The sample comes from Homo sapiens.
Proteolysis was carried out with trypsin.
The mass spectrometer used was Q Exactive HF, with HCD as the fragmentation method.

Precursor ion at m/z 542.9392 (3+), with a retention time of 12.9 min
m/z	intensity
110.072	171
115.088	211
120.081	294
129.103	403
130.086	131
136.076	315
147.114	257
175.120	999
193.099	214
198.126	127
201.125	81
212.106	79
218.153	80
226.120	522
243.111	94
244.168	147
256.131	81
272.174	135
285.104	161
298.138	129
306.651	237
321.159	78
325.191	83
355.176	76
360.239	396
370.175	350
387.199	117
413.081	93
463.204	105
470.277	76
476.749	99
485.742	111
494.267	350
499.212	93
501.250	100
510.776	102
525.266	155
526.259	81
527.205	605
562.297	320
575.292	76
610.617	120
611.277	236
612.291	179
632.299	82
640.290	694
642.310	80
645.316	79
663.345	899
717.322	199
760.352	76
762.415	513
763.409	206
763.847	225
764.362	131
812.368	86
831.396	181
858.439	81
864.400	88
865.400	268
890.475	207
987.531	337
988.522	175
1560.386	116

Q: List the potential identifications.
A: M(ox)HNQIPQVTSDGKR (0.99)

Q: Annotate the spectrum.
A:
175.120,y1
663.345,y6
640.290,b5
527.205,b4
226.120,int PQ
762.415,y7
360.239,y3
494.267,y9(2+)
987.531,y9
562.297,y5
865.400,b7
890.475,y8
110.072,H immonium
285.104,b2
198.126,int PQ-CO
463.204,b4-CH4SO
243.111,int NQ
499.212,a4
325.191,int PQV
201.125,int VT

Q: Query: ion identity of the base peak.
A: It is y1 at m/z 175.120: the last residue (R), charge 1+.

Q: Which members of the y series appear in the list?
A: y1, y3, y5, y6, y7, y8 and y9.

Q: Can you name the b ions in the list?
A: b2, b4, b5 and b7.